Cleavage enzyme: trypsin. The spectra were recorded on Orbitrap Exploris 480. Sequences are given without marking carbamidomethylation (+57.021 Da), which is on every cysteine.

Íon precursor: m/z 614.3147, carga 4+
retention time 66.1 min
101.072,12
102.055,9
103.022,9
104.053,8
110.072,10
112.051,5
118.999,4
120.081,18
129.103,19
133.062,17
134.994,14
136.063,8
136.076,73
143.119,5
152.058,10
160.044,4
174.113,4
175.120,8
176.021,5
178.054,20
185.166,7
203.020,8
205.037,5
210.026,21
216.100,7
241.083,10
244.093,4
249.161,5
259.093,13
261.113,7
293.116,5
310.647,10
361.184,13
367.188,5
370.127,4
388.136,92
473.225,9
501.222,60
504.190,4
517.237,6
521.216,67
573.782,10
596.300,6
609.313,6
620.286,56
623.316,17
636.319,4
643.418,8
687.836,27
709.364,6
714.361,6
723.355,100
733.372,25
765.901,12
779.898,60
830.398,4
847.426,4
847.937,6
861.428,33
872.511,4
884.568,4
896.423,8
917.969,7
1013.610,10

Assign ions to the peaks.
ion	m/z
y1 +R	175.120
y3 +GE	361.184
y4 +C	521.216
y4(2+)	261.113
y5 +V	620.286
y5(2+)	310.647
y6 +L	733.372
y6(2+)	367.188
y7 +Y	896.423
b9(2+)	517.237
b10(2+) +L	573.782
b11(2+) +V	623.316
b12(2+) +E	687.836
b13(2+) +A	723.355
b14(2+) +L	779.898
b15(2+) +Y	861.428
b16(2+) +L	917.969
y4-NH3	504.190
y10-H2O(2+)	596.300
imm. Q	101.072
imm. E	102.055
imm. H	110.072
imm. Y	136.076

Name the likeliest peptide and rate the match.
VNQHLCGSHLVEALYLVCGER - 0.99

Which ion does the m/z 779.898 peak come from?
For m/z 779.898, the assignment is b14(2+): the first 14 residues (VNQHLCGSHLVEAL), charge 2+.

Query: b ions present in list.
b9, b10, b11, b12, b13, b14, b15 and b16.

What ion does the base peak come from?
The annotation at m/z 723.355 is b13(2+), which stands for the first 13 residues (VNQHLCGSHLVEA), charge 2+.

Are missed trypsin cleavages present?
None.